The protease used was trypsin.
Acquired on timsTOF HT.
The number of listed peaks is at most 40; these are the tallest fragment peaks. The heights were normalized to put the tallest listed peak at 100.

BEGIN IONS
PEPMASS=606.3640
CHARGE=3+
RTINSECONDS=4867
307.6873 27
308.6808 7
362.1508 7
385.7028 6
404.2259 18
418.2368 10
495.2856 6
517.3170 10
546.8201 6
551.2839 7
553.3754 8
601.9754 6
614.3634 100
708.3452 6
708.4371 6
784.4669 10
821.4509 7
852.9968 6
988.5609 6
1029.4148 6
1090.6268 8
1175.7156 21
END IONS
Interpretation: ILKPTYIFGGIPLTQR, highly likely
Modified residues: none | Elemental formula: C87H141N21O21 | Calculated monoisotopic mass: 1816.0611 Da | Error: +5.0 ppm | Stretches of unproven order: I1-T5, Y6-I7, F8-G9, T14-R16
Fragment matches: y5++ (307.6873) | y3 (404.2259) | y4 (517.3170) | b5 (553.3754) | y5 (614.3634) | y7 (784.4669) | y9 (988.5609) | b10 (1090.6268)